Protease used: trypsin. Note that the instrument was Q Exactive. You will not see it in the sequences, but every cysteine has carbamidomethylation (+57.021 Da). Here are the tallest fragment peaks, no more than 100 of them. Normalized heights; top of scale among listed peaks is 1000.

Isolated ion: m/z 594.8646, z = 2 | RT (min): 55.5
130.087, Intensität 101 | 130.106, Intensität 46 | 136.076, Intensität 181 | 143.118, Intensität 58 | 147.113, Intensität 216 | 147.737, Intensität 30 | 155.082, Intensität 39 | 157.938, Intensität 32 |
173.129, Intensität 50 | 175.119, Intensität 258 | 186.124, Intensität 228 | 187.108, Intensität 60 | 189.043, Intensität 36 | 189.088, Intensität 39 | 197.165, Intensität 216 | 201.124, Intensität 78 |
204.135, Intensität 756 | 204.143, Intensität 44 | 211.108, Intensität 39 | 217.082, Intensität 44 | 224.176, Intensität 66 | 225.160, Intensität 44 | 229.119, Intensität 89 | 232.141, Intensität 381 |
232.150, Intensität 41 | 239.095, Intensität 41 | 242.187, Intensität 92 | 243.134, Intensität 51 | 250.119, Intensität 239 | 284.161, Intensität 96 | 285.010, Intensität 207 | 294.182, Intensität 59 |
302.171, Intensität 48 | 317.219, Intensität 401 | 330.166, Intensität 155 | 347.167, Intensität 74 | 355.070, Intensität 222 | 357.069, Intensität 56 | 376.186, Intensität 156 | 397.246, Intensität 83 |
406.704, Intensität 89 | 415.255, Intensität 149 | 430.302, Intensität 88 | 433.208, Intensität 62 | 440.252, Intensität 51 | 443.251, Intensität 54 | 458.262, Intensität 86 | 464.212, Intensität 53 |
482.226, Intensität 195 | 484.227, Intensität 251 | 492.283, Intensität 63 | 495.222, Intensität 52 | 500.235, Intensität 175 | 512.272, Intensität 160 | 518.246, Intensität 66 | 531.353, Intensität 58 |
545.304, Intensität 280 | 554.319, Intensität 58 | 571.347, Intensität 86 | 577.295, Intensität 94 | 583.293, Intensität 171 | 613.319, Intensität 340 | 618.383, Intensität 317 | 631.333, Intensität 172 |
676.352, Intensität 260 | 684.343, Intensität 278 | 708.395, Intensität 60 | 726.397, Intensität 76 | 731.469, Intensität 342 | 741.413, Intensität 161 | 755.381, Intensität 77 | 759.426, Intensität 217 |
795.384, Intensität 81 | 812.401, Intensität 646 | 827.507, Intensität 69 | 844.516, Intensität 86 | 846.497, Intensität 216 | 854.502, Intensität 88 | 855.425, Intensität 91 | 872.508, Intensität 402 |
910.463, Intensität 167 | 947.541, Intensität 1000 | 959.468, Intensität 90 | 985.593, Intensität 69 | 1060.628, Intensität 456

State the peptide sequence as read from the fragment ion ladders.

Precursor at m/z 594.8646 and 2+, hence neutral mass 1187.715 Da.

y series, C-terminal residue first, counted from water plus a proton (19.018):
y1 147.113: +128.095 = K
y2 204.135: +57.022 = G
y3 317.219: +113.084 = L/I
y4 430.302: +113.083 = L/I
y5 531.353: +101.051 = T
y6 618.383: +87.030 = S
y7 731.469: +113.086 = L/I
y8 846.497: +115.028 = D
y9 947.541: +101.044 = T
y10 1060.628: +113.087 = L/I
Beyond the last y ion, up to the whole peptide (MH+): 128.09 = K

The b series is read from the N-terminus and starts from a proton (1.007):
b2 242.187: +241.180 = maybe K + L/I; order not shown
b4 458.262: +216.075 = maybe D + T, or E + S; order not shown
b5 571.347: +113.085 = L/I
b7 759.426: +188.079 = maybe G + M, or S + T; order not shown
b8 872.508: +113.082 = L/I
b9 985.593: +113.085 = L/I
Interval from the last b ion to the full peptide (MH+ less H2O): 185.12 = maybe G + K; order not shown

The peptide KLTDISTIIGK is the match, with a theoretical mass of 1187.713 Da. The ladders do not distinguish L from I.

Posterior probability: 0.99
Assignments: 147.11 = y1 | 204.14 = y2 | 317.22 = y3 | 430.30 = y4 | 531.35 = y5 | 618.38 = y6 | 731.47 = y7 | 846.50 = y8 | 947.54 = y9 | 1060.63 = y10 | 242.19 = b2 | 458.26 = b4 | 571.35 = b5 | 759.43 = b7 | 872.51 = b8 | 985.59 = b9 | 130.09 = y1-NH3 | 186.12 = y2-H2O | 187.11 = y2-NH3 | 224.18 = b2-H2O | 225.16 = b2-NH3 | 440.25 = b4-H2O | 554.32 = b5-NH3 | 741.41 = b7-H2O | 854.50 = b8-H2O | 844.52 = a8 | 173.13 = IS-CO internal | 189.09 = ST internal | 201.12 = IS internal | 217.08 = TD internal | 229.12 = DI internal | 284.16 = IST-H2O internal | 302.17 = IST internal | 330.17 = LTD internal | 415.26 = ISTI internal | 443.25 = LTDI internal